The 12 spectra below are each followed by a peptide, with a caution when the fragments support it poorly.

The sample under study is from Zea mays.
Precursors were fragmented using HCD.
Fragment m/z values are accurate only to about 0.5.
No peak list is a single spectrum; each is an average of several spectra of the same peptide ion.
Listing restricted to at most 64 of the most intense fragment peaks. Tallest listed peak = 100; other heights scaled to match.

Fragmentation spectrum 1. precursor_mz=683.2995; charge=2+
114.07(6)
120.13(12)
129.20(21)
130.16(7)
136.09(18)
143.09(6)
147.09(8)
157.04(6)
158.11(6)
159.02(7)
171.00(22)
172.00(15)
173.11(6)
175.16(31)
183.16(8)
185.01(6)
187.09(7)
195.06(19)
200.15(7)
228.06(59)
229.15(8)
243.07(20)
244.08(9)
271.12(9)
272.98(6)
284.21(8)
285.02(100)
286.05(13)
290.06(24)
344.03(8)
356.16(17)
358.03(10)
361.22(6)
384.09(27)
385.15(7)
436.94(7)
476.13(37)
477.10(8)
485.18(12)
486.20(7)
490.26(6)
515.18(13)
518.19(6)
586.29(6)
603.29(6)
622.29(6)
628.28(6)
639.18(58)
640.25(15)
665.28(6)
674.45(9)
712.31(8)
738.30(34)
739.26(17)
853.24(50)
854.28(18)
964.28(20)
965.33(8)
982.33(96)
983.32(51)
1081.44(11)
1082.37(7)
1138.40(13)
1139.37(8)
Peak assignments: [(175.16, "y1"), (290.06, "y2"), (476.13, "y4"), (639.18, "y5"), (738.30, "y6"), (853.24, "y7"), (982.33, "y8"), (1081.44, "y9"), (1138.40, "y10"), (114.07, "b1"), (171.00, "b2"), (228.06, "b3"), (285.02, "b4"), (384.09, "b5"), (628.28, "b7"), (157.04, "y1-18"), (158.11, "y1-17"), (272.98, "y2-17"), (622.29, "y5-17"), (964.28, "y8-18"), (143.09, "a2"), (200.15, "a3"), (356.16, "a5"), (485.18, "a6"), (674.45, "precursor-18^2"), (136.09, "imm(Y)"), (385.15, "b5+i"), (477.10, "y4+i"), (640.25, "y5+i"), (739.26, "y6+i"), (854.28, "y7+i"), (983.32, "y8+i"), (1082.37, "y9+i"), (1139.37, "y10+i")]
Match: [Acetyl]-AGGGVEDVYGEDR (very high)
Residues the ladder does not order: G10-E11

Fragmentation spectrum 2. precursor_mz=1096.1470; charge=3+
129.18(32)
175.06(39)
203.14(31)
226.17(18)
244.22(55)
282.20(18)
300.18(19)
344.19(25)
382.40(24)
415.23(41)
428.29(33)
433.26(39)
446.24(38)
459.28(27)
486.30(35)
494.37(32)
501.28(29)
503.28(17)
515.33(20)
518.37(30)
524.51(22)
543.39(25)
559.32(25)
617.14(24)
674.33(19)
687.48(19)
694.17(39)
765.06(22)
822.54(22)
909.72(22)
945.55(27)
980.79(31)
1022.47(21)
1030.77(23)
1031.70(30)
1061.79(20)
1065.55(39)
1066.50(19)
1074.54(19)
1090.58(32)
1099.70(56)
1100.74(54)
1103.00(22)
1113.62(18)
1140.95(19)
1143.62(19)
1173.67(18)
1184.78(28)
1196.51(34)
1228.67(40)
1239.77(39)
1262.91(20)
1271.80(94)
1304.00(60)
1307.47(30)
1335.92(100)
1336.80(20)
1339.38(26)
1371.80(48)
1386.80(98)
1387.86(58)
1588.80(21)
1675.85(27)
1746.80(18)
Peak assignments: [(244.22, "y2"), (494.37, "y4"), (822.54, "y7"), (1065.55, "y9"), (1386.80, "y12"), (1588.80, "y14"), (1675.85, "y15"), (1746.80, "y16"), (909.72, "y17^2"), (980.79, "y19^2"), (1140.95, "y22^2"), (1184.78, "y23^2"), (1271.80, "y25^2"), (1307.47, "y26^2"), (1335.92, "y27^2"), (203.14, "b2"), (433.26, "b4"), (617.14, "b6"), (674.33, "b7"), (129.18, "y1-18"), (226.17, "y2-18"), (300.18, "b3-18"), (415.23, "b4-18"), (175.06, "a2"), (518.37, "a5"), (694.17, "y12^2 or y6"), (1090.58, "precursor-18^3"), (1066.50, "y9+i"), (1387.86, "y12+i")]
Match: AMDDLAGASSSSSM[Oxidation]AAAASSDPSHGWQTVSYPK (very high)
Residues the ladder does not order: A1-M2, L5-A6, S12-M14, S20-D21, P22-H24, G25-W26, Q27-V29, S30-Y31, P32-K33

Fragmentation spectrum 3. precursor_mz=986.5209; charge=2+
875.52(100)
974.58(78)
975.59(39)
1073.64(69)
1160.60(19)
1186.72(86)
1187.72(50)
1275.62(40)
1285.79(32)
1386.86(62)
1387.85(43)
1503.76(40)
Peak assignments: [(875.52, "y8"), (974.58, "y9"), (1073.64, "y10"), (1186.72, "y11"), (1285.79, "y12"), (1386.86, "y13"), (975.59, "y9+i"), (1187.72, "y11+i"), (1387.85, "y13+i")]
Match: AAASADVTVLVVGADQSIER (high)
Residues the ladder does not order: A1-V7, G13-R20

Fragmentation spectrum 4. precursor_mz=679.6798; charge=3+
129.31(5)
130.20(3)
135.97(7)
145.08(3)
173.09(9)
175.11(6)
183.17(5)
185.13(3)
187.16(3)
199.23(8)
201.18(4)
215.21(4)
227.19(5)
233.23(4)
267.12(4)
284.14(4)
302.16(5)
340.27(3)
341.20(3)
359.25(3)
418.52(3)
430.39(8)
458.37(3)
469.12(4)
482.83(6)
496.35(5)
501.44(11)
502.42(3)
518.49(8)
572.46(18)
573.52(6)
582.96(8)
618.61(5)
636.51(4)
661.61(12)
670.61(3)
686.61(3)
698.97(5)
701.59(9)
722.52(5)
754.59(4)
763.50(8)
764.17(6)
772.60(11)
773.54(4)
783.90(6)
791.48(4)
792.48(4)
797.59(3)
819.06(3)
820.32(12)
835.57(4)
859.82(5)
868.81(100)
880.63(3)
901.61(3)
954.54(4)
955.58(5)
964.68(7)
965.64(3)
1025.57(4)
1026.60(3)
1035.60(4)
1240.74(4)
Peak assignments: [(175.11, "y1"), (359.25, "y3"), (430.39, "y4"), (501.44, "y5"), (572.46, "y6"), (701.59, "y7"), (772.60, "y8"), (901.61, "y9"), (1240.74, "y12"), (698.97, "y13^2"), (763.50, "y14^2"), (820.32, "y15^2"), (868.81, "y16^2"), (173.09, "b2"), (302.16, "b3"), (797.59, "b7"), (284.14, "b3-18"), (502.42, "y5+i"), (573.52, "y6+i"), (773.54, "y8+i")]
Match: DGEPLERPELEAEAAAALR (very high)
Residues the ladder does not order: D1-G2, P8-L10, A17-L18

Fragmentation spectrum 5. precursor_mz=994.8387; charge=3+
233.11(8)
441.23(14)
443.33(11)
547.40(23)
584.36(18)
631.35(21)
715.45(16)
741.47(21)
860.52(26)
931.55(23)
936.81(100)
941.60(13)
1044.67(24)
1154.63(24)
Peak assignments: [(547.40, "y5"), (860.52, "y8"), (931.55, "y9"), (1044.67, "y10"), (936.81, "y17^2")]
Match: ATDEATKPSPIPPYPEMILAAIEGLDDK (low)

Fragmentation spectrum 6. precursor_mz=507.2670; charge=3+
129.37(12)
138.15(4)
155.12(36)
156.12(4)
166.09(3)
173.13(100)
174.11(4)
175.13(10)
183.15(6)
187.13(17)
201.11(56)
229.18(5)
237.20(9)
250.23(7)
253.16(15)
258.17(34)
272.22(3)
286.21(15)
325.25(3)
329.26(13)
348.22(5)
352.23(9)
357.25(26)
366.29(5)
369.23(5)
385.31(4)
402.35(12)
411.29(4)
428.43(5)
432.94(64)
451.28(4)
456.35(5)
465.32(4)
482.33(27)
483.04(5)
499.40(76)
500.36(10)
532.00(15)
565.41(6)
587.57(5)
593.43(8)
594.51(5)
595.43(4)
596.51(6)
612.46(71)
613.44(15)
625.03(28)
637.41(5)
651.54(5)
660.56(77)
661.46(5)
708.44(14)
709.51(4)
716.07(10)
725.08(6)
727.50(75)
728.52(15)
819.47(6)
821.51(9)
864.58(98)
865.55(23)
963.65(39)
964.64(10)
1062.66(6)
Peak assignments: [(175.13, "y1"), (402.35, "y4"), (499.40, "y5"), (250.23, "y5^2"), (612.46, "y6"), (727.50, "y7"), (864.58, "y8"), (432.94, "y8^2"), (963.65, "y9"), (1062.66, "y10"), (532.00, "y10^2"), (596.51, "y11^2"), (625.03, "y12^2"), (660.56, "y13^2"), (725.08, "y14^2"), (201.11, "b2"), (272.22, "b3"), (329.26, "b4"), (385.31, "y4-17"), (651.54, "y13-18^2"), (716.07, "y14-18^2"), (183.15, "b2-18"), (173.13, "a2"), (482.33, "y9^2 or y5-17"), (500.36, "y5+i"), (613.44, "y6+i"), (728.52, "y7+i"), (865.55, "y8+i"), (964.64, "y9+i")]
Match: AEAGEVVHDLPGGLR (very high)
Residues the ladder does not order: G12-L14

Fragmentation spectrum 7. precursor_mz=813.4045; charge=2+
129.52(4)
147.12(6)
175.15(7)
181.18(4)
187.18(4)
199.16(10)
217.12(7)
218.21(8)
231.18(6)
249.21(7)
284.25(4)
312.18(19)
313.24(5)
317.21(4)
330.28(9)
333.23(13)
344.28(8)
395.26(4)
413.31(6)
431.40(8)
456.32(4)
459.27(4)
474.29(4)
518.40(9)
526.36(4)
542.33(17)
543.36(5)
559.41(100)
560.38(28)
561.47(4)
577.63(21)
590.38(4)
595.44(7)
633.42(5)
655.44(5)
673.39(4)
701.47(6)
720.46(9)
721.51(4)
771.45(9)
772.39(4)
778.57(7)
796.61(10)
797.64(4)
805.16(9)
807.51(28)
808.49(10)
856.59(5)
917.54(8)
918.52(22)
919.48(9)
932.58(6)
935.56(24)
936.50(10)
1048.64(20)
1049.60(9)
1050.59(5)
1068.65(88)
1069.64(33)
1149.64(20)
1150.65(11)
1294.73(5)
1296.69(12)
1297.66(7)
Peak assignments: [(147.12, "y1"), (218.21, "y2"), (317.21, "y3"), (431.40, "y4"), (518.40, "y5"), (633.42, "y6"), (720.46, "y7"), (807.51, "y8"), (935.56, "y9"), (1048.64, "y10"), (1149.64, "y11"), (1296.69, "y12"), (217.12, "b2"), (330.28, "b3"), (413.31, "y4-18"), (917.54, "y9-18"), (918.52, "y9-17"), (199.16, "b2-18"), (312.18, "b3-18"), (673.39, "b6-18"), (721.51, "y7+i"), (808.49, "y8+i"), (919.48, "y9-17+i"), (936.50, "y9+i"), (1049.60, "y10+i"), (1150.65, "y11+i"), (1297.66, "y12+i")]
Match: ESIFTIQSSDSNVAK (very high)
Residues the ladder does not order: E1-S2

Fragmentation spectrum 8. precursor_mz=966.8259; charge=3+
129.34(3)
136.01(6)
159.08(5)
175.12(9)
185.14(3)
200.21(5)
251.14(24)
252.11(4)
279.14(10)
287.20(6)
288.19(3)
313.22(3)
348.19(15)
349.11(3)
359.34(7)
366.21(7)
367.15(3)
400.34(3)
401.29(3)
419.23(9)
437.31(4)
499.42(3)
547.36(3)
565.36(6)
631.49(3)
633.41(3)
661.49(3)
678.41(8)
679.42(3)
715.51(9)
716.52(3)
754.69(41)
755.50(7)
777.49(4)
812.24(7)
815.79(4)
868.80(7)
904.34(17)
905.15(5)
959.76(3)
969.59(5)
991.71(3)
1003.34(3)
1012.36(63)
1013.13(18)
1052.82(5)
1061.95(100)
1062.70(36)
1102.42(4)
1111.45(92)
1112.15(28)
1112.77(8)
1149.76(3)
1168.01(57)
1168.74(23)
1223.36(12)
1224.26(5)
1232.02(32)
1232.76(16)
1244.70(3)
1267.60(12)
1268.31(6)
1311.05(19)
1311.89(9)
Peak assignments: [(175.12, "y1"), (359.34, "y3"), (715.51, "y7"), (991.71, "y9"), (631.49, "y11^2"), (754.69, "y13^2"), (812.24, "y14^2"), (904.34, "y16^2"), (1012.36, "y18^2"), (1061.95, "y19^2"), (1111.45, "y20^2"), (1168.01, "y21^2"), (1232.02, "y22^2"), (1267.60, "y23^2"), (1311.05, "y24^2"), (279.14, "b2"), (366.21, "b3"), (437.31, "b4"), (565.36, "b5"), (678.41, "b6"), (777.49, "b7"), (1149.76, "b21^2"), (1244.70, "y11-17"), (348.19, "b3-18"), (419.23, "b4-18"), (547.36, "b5-18"), (1112.15, "b20-18^2"), (251.14, "a2"), (136.01, "imm(Y)"), (679.42, "b6+i"), (716.52, "y7+i")]
Match: DYSAQLVVSEAIDFVNRFEGGIEAIR (very high)
Residues the ladder does not order: D1-Y2, S9-E10, A11-I12, F14-V15, N16-R17, F18-E19, I22-E23, A24-I25

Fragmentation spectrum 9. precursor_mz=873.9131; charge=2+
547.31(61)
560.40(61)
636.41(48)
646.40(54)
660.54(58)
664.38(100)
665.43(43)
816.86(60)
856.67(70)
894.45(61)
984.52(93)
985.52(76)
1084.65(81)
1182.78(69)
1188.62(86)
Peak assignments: [(984.52, "y8"), (1182.78, "y10"), (660.54, "y11^2"), (664.38, "b6"), (894.45, "b8"), (1188.62, "b10"), (547.31, "b5-18"), (646.40, "b6-18"), (636.41, "a6"), (665.43, "b6+i")]
Match: DTPNHVVMYMPEVSK (very high)
Residues the ladder does not order: D1-N4, Y9-M10, P11-K15

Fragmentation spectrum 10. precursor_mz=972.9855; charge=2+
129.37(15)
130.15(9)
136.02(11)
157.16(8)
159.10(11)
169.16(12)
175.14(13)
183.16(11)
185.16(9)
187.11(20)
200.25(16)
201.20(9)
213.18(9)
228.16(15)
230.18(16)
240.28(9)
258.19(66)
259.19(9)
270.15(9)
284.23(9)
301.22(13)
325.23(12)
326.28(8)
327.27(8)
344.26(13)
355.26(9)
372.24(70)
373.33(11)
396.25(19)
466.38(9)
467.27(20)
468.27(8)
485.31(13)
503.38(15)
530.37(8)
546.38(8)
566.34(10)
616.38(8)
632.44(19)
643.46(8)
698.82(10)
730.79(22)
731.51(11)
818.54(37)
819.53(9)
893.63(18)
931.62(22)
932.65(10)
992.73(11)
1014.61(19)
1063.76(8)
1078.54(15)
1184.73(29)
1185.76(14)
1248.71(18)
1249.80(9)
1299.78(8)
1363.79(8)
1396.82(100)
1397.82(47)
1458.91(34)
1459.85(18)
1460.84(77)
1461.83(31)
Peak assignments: [(175.14, "y1"), (503.38, "y4"), (632.44, "y5"), (818.54, "y6"), (931.62, "y7"), (1078.54, "y8"), (1248.71, "y10"), (1363.79, "y11"), (1460.84, "y12"), (258.19, "b2"), (372.24, "b3"), (485.31, "b4"), (1014.61, "b9"), (157.16, "y1-18"), (240.28, "b2-18"), (355.26, "b3-17"), (467.27, "b4-18"), (230.18, "a2"), (344.26, "a3"), (159.10, "imm(W)"), (373.33, "b3+i"), (819.53, "y6+i"), (932.65, "y7+i"), (1249.80, "y10+i"), (1461.83, "y12+i")]
Match: AWNLPDGLM[Oxidation]IWETNLR (very high)
Residues the ladder does not order: A1-W2, G7-L8, T13-L15

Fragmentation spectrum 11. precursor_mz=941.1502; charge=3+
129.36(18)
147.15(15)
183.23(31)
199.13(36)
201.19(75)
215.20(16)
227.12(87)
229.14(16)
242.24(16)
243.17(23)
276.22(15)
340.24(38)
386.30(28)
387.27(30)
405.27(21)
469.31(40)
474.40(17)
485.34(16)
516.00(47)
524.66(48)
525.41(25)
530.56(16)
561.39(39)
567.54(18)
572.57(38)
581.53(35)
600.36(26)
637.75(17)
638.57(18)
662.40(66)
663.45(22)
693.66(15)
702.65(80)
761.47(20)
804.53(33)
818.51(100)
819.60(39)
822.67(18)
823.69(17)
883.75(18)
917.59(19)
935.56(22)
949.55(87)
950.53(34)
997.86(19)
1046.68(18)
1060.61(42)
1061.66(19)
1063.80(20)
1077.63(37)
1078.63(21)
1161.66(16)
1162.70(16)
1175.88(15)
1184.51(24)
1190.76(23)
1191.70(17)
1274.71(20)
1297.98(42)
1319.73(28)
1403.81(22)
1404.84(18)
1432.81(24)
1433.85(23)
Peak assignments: [(147.15, "y1"), (276.22, "y2"), (405.27, "y3"), (561.39, "y5"), (662.40, "y6"), (761.47, "y7"), (818.51, "y8"), (949.55, "y9"), (1077.63, "y10"), (1190.76, "y11"), (1319.73, "y12"), (1432.81, "y13"), (997.86, "y18^2"), (1184.51, "y21^2"), (229.14, "b2"), (387.27, "y3-18"), (1060.61, "y10-17"), (883.75, "y16-18^2"), (201.19, "a2"), (935.56, "precursor-18^3"), (663.45, "y6+i"), (819.60, "y8+i"), (950.53, "y9+i"), (1061.66, "y10-17+i"), (1078.63, "y10+i"), (1191.70, "y11+i"), (1433.85, "y13+i")]
Match: EVPEIEMPLHTIIEIQMGVTGVEEK (very high)
Residues the ladder does not order: E1-V2, P3-E4, I5-M7, P8-I12, G21-V22

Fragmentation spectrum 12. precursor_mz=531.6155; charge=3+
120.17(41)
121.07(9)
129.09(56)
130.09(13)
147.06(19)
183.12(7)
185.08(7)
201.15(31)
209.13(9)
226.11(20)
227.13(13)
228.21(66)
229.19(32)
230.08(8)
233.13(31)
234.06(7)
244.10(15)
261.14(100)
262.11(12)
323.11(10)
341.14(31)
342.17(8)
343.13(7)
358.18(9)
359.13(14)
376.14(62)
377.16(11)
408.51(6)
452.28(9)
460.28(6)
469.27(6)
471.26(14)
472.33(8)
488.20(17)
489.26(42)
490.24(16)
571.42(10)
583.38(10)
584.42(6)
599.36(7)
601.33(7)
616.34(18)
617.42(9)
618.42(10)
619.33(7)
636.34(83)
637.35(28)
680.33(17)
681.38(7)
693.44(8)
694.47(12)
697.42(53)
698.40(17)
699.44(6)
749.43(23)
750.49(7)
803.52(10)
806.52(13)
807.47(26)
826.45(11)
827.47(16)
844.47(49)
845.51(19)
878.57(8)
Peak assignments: [(147.06, "y1"), (261.14, "y2"), (376.14, "y3"), (489.26, "y4"), (636.34, "y5"), (749.43, "y6"), (583.38, "b5"), (697.42, "b6"), (844.47, "b7"), (129.09, "y1-18"), (244.10, "y2-17"), (358.18, "y3-18"), (359.13, "y3-17"), (471.26, "y4-18"), (826.45, "b7-18"), (201.15, "a2"), (120.17, "imm(F)"), (377.16, "y3+i"), (490.24, "y4+i"), (637.35, "y5+i"), (698.40, "b6+i"), (750.49, "y6+i"), (845.51, "b7+i")]
Match: DLKPENFLFLN[Deamidated]NK (low); or DLKPENFLFLNN[Deamidated]K (low)